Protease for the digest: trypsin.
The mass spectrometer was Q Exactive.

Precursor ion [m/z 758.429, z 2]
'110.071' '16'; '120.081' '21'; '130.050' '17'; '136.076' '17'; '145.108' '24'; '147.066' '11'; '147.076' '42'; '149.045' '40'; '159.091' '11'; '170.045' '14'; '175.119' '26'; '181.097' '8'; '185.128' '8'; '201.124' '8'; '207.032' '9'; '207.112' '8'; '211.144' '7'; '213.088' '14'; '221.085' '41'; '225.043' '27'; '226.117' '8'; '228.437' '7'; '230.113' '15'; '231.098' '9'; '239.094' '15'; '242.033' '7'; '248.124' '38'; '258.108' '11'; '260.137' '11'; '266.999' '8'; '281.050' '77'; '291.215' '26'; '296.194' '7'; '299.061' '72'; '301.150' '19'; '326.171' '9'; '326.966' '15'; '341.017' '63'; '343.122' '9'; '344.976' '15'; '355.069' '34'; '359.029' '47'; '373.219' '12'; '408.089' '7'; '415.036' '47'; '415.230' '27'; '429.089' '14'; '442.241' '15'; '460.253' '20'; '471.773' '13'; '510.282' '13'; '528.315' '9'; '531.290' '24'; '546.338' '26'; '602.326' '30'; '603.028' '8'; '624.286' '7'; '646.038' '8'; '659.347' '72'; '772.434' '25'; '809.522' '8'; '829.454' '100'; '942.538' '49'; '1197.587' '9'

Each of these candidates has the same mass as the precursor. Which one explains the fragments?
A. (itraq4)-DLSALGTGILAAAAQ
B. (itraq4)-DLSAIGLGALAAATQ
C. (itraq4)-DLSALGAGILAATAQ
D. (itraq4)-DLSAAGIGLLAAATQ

D, peptide (itraq4)-DLSAAGIGLLAAATQ. How many b and y ions does each candidate match? 5 for A, 7 for B, 8 for C and 11 for D.

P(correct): 0.99
Identified fragments: 147.076 [y1+]; 248.124 [y2+]; 260.137 [b1+]; 373.219 [b2+]; 460.253 [b3+]; 531.290 [b4+]; 602.326 [b5+]; 659.347 [b6+]; 772.434 [b7+]; 829.454 [b8+]; 942.538 [b9+]; 130.050 [y1-NH3+]; 230.113 [y2-H2O+]; 231.098 [y2-NH3+]; 301.150 [y3-H2O+]; 442.241 [b3-H2O+]; 145.108 [tag ion]